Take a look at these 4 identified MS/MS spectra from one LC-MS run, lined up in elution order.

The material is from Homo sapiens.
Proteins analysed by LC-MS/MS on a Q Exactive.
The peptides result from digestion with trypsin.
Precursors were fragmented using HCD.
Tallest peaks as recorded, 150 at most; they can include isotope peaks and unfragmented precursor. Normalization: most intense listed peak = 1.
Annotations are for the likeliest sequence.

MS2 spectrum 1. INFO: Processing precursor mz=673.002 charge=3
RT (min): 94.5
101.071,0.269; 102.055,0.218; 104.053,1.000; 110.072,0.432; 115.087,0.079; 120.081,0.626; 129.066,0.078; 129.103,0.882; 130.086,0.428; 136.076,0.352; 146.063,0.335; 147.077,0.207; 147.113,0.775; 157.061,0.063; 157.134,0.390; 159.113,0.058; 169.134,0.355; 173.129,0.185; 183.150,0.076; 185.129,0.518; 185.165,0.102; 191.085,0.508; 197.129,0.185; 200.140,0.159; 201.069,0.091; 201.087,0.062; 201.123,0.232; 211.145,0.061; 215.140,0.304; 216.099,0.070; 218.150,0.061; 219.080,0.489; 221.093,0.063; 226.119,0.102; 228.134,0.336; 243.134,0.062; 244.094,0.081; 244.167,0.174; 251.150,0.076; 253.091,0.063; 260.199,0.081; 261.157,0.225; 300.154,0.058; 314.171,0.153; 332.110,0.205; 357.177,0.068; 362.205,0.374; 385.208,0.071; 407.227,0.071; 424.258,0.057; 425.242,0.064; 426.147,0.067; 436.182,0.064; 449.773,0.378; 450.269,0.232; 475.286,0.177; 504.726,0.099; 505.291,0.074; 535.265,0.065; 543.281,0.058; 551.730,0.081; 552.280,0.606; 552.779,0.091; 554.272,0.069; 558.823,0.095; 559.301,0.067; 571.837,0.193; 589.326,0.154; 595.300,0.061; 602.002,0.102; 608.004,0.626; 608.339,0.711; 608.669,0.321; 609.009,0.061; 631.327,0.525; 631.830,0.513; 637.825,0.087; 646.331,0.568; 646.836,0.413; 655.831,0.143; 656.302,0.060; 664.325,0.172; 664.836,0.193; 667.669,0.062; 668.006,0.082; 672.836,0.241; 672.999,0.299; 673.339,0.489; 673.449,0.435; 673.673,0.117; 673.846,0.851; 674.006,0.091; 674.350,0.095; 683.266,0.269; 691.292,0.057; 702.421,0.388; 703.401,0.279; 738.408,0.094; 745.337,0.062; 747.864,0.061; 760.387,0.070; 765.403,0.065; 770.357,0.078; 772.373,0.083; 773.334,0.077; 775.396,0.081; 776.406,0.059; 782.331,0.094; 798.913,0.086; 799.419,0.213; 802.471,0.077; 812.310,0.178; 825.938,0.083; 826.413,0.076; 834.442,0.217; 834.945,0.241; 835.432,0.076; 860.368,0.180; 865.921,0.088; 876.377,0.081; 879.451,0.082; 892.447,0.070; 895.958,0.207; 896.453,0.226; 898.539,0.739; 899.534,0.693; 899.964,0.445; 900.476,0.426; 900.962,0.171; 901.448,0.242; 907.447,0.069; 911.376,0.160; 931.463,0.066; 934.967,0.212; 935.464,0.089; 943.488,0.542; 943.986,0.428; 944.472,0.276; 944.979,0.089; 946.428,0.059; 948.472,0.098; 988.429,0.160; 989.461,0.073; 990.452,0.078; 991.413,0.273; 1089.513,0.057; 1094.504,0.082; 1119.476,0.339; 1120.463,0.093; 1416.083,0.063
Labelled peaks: 147.113 y1 | 261.157 y2 | 362.205 y3 | 475.286 y4 | 589.326 y5 | 702.421 y6 | 898.539 y8 | 449.773 y8^2 | 798.913 y14^2 | 834.442 y15^2 | 899.964 y16^2 | 943.488 y17^2 | 219.080 b2 | 691.292 b6 | 876.377 b8 | 991.413 b9 | 1119.476 b10 | 129.103 y1-H2O | 130.086 y1-NH3 | 505.291 y9-NH3^2 | 825.938 y15-NH3^2 | 934.967 y17-NH3^2 | 201.069 b2-H2O | 332.110 b3-H2O | 551.730 b10-NH3^2 | 191.085 a2 | 424.258 internal-PVLN | 101.071 imm Q | 104.053 imm M | 834.945 y15^2 13C | 935.464 y17-NH3^2 13C | 943.986 y17^2 13C
Candidate sequences:
- MSMANRGQN(+0.98)QPVLNITNK (90%)
- MSMAN(+0.98)RGQNQPVLNITNK (5%)
Localization is not certain.

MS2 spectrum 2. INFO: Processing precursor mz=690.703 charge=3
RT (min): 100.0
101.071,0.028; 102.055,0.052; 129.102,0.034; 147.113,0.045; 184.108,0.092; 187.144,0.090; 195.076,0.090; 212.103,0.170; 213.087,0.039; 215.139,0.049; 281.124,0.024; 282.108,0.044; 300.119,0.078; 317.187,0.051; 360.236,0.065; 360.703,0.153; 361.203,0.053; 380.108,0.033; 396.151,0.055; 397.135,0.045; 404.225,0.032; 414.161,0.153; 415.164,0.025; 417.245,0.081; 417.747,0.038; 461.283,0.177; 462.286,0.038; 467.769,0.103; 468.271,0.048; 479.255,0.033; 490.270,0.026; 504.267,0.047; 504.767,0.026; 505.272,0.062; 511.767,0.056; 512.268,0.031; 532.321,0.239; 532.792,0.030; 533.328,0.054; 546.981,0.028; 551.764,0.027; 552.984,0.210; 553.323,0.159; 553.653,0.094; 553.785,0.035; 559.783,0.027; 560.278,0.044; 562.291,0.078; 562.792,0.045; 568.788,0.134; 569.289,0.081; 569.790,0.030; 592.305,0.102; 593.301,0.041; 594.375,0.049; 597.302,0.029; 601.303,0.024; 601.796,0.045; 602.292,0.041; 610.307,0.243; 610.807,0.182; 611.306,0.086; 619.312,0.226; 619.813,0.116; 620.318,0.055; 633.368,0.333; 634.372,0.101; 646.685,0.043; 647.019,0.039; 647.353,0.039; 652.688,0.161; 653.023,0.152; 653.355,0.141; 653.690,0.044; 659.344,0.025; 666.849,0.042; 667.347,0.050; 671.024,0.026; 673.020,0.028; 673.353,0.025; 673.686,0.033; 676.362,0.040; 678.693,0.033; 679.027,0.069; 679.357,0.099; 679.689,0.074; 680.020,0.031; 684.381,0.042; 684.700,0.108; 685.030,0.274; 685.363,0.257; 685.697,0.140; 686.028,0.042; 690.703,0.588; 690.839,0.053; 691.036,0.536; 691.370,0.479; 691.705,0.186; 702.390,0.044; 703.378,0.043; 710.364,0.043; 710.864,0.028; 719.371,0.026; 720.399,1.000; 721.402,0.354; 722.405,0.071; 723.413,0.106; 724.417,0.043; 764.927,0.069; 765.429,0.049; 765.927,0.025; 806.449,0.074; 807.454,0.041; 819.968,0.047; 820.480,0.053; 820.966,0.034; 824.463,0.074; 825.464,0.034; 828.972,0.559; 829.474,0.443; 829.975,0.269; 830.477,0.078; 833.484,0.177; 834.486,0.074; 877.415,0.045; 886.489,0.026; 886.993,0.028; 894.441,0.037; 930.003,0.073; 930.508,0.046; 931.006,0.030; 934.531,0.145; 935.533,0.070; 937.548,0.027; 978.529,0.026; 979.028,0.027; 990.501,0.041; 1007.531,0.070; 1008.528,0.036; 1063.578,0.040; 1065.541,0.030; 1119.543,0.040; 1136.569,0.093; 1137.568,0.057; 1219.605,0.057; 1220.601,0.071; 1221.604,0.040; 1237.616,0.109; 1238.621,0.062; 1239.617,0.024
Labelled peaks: 147.113 y1 | 360.236 y3 | 461.283 y4 | 532.321 y5 | 633.368 y6 | 317.187 y6^2 | 720.399 y7 | 360.703 y7^2 | 833.484 y8 | 417.245 y8^2 | 934.531 y9 | 467.769 y9^2 | 1063.578 y10 | 702.390 y14^2 | 828.972 y16^2 | 886.489 y17^2 | 930.003 y18^2 | 978.529 y19^2 | 652.688 y19^3 | 212.103 b2 | 414.161 b4 | 894.441 b9 | 1007.531 b10 | 504.267 b10^2 | 1136.569 b11 | 568.788 b11^2 | 1237.616 b12 | 619.312 b12^2 | 719.371 b14^2 | 129.102 y1-H2O | 703.378 y7-NH3 | 819.968 y16-H2O^2 | 195.076 b2-NH3 | 281.124 b3-H2O | 282.108 b3-NH3 | 396.151 b4-H2O | 397.135 b4-NH3 | 877.415 b9-NH3 | 990.501 b10-NH3 | 1119.543 b11-NH3 | 559.783 b11-H2O^2 | 560.278 b11-NH3^2 | 1219.605 b12-H2O | 1220.601 b12-NH3 | 610.307 b12-H2O^2 | 666.849 b13-H2O^2 | 667.347 b13-NH3^2 | 710.364 b14-H2O^2 | 184.108 a2 | 684.700 prec-H2O^3 | 685.030 prec-NH3^3 | 690.703 prec^3 | 187.144 internal-TI-CO | 213.087 internal-DP | 215.139 internal-TI | 300.119 internal-PSD | 594.375 internal-PRVAGL | 102.055 imm E | 361.203 y7^2 13C | 415.164 b4 13C | 417.747 y8^2 13C | 462.286 y4 13C | 468.271 y9^2 13C | 504.767 b10^2 13C | 533.328 y5 13C | 569.289 b11^2 13C | 569.790 b11^2 13C2 | 610.807 b12-H2O^2 13C | 611.306 b12-H2O^2 13C2 | 619.813 b12^2 13C | 620.318 b12^2 13C2 | 634.372 y6 13C | 653.023 y19^3 13C | 653.355 y19^3 13C2 | 653.690 y19^3 13C3 | 685.363 prec-NH3^3 13C | 685.697 prec-NH3^3 13C2 | 686.028 prec-NH3^3 13C3 | 691.036 prec^3 13C | 691.370 prec^3 13C2 | 691.705 prec^3 13C3 | 710.864 b14-H2O^2 13C | 721.402 y7 13C | 722.405 y7 13C2 | 829.474 y16^2 13C | 829.975 y16^2 13C2 | 830.477 y16^2 13C3 | 834.486 y8 13C | 886.993 y17^2 13C | 930.508 y18^2 13C | 931.006 y18^2 13C2 | 935.533 y9 13C | 979.028 y19^2 13C | 1008.528 b10 13C | 1137.568 b11 13C | 1221.604 b12-NH3 13C | 1238.621 b12 13C | 1239.617 b12 13C2
Candidate sequences:
- NPSDPRVAGLETISTATGRK (99%)

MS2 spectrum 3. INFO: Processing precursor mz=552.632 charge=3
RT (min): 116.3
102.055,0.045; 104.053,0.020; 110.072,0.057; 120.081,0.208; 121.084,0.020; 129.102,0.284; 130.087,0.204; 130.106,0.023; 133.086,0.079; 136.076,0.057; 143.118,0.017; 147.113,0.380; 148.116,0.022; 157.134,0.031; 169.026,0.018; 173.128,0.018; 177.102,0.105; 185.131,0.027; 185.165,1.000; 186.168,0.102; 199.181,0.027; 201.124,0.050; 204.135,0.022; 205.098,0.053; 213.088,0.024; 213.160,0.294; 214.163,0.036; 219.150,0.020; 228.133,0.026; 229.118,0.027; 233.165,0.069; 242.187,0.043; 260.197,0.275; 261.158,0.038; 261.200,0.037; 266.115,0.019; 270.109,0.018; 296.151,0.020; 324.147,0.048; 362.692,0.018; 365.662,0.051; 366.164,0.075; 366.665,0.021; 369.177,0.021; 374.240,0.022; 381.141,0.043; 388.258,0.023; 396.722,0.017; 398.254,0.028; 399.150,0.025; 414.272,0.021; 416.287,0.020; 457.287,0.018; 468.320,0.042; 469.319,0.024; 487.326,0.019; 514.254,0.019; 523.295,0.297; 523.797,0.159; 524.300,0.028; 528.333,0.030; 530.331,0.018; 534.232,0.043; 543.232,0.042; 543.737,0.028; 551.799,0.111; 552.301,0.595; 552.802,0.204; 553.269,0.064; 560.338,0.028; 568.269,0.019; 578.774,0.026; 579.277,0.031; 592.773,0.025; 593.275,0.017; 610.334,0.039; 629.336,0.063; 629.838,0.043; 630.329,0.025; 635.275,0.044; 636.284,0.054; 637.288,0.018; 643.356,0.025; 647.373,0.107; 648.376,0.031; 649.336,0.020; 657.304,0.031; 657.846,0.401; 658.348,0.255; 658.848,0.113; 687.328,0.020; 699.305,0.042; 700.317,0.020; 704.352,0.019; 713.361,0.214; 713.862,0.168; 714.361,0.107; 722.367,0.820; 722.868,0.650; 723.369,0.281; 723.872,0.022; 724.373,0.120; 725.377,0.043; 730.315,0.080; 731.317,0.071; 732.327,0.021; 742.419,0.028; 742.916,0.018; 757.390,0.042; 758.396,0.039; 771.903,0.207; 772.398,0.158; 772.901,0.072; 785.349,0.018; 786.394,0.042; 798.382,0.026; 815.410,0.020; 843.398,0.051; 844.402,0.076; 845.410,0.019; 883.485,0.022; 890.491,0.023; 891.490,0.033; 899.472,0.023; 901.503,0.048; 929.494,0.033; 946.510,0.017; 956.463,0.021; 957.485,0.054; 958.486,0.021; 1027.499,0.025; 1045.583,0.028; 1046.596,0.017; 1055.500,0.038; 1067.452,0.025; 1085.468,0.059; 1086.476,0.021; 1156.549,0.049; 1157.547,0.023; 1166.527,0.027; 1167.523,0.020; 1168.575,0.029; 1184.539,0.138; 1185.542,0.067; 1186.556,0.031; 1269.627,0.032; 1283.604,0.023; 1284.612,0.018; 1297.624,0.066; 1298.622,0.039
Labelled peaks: 147.113 y1 | 260.197 y2 | 416.287 y4 | 530.331 y5 | 946.510 y8 | 1045.583 y9 | 523.295 y9^2 | 629.336 y11^2 | 657.846 y12^2 | 722.367 y13^2 | 771.903 y14^2 | 213.160 b2 | 1297.624 b12 | 129.102 y1-H2O | 130.087 y1-NH3 | 242.187 y2-H2O | 929.494 y8-NH3 | 649.336 y12-NH3^2 | 713.361 y13-H2O^2 | 185.165 a2 | 1269.627 a12 | 201.124 internal-VE-CO | 213.088 internal-PD | 229.118 internal-VE | 270.109 internal-GPD | 369.177 internal-GPDV | 399.150 internal-EGPD | 102.055 imm E | 104.053 imm M | 130.106 y1-H2O 13C | 148.116 y1 13C | 186.168 a2 13C | 214.163 b2 13C | 261.200 y2 13C | 523.797 y9^2 13C | 524.300 y9^2 13C2 | 629.838 y11^2 13C | 658.348 y12^2 13C | 658.848 y12^2 13C2 | 713.862 y13-H2O^2 13C | 714.361 y13-H2O^2 13C2 | 722.868 y13^2 13C | 723.369 y13^2 13C2 | 723.872 y13^2 13C3 | 772.398 y14^2 13C | 772.901 y14^2 13C2 | 1298.622 b12 13C
Candidate sequences:
- LVEGPDVREMNGVLK (99%)

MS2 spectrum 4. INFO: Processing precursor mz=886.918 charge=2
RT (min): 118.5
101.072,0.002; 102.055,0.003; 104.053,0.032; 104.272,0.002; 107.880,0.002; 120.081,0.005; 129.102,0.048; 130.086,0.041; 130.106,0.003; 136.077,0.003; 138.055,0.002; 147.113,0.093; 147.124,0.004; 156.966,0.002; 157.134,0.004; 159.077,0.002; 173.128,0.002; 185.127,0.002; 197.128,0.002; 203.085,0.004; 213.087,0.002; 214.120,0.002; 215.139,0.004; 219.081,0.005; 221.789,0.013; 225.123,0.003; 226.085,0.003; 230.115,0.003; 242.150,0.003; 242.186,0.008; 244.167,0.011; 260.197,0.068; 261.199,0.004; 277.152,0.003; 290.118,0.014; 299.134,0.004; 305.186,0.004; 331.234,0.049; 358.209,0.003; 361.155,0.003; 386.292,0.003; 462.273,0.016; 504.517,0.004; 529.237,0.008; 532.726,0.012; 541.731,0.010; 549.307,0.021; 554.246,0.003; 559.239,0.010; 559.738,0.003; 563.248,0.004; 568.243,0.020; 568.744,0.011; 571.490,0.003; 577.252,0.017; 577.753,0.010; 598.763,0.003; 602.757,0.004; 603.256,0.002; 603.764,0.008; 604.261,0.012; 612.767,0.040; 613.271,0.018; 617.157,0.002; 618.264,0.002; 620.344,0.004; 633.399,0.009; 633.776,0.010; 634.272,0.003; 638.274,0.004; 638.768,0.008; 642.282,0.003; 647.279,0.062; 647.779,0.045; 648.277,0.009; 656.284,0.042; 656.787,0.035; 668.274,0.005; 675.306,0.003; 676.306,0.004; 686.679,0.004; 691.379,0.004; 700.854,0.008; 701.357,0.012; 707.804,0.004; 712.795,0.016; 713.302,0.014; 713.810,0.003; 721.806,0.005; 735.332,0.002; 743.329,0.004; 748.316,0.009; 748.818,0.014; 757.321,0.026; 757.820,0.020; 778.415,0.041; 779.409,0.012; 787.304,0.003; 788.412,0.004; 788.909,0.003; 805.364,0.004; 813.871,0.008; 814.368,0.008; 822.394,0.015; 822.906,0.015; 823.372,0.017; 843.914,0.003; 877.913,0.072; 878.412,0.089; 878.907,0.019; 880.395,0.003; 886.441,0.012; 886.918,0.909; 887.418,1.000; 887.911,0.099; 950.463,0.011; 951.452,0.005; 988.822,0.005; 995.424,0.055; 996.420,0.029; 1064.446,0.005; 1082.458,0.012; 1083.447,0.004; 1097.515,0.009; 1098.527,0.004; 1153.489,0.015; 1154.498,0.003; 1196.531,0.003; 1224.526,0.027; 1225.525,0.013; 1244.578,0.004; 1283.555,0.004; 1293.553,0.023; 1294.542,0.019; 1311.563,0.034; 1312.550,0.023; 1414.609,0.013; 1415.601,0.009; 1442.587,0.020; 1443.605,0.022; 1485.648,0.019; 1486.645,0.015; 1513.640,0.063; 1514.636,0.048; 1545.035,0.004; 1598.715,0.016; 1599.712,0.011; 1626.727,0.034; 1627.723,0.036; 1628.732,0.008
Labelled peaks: 147.113 y1 | 260.197 y2 | 331.234 y3 | 462.273 y4 | 549.307 y5 | 620.344 y6 | 691.379 y7 | 778.415 y8 | 950.463 y10 | 700.854 y13^2 | 822.394 y15^2 | 529.237 b4 | 676.306 b5 | 823.372 b6 | 880.395 b7 | 995.424 b8 | 1082.458 b9 | 541.731 b9^2 | 1153.489 b10 | 577.252 b10^2 | 1224.526 b11 | 612.767 b11^2 | 1311.563 b12 | 656.284 b12^2 | 1442.587 b13 | 721.806 b13^2 | 1513.640 b14 | 757.321 b14^2 | 1626.727 b15 | 813.871 b15^2 | 129.102 y1-H2O | 130.086 y1-NH3 | 242.186 y2-H2O | 226.085 b2-H2O | 805.364 b6-H2O | 1064.446 b9-H2O | 532.726 b9-H2O^2 | 568.243 b10-H2O^2 | 603.764 b11-H2O^2 | 604.261 b11-NH3^2 | 1293.553 b12-H2O | 647.279 b12-H2O^2 | 712.795 b13-H2O^2 | 748.316 b14-H2O^2 | 748.818 b14-NH3^2 | 102.055 a1 | 1196.531 a11 | 1414.609 a13 | 1485.648 a14 | 877.913 prec-H2O^2 | 878.412 prec-NH3^2 | 886.918 prec^2 | 157.134 internal-AI-CO | 159.077 internal-SA | 185.127 internal-AI | 203.085 internal-MA | 219.081 internal-SM | 230.115 internal-SAA | 290.118 internal-ASM | 361.155 internal-AASM | 104.053 imm M | 120.081 imm F | 130.106 y1-H2O 13C | 261.199 y2 13C | 568.744 b10-H2O^2 13C | 577.753 b10^2 13C | 613.271 b11^2 13C | 647.779 b12-H2O^2 13C | 648.277 b12-H2O^2 13C2 | 656.787 b12^2 13C | 701.357 y13^2 13C | 713.302 b13-H2O^2 13C | 757.820 b14^2 13C | 814.368 b15^2 13C | 878.907 prec-NH3^2 13C | 887.418 prec^2 13C | 996.420 b8 13C | 1154.498 b10 13C | 1225.525 b11 13C | 1415.601 a13 13C | 1486.645 a14 13C | 1514.636 b14 13C | 1627.723 b15 13C | 1628.732 b15 13C2
Candidate sequences:
- ENERFFGDSAASMAIK (99%)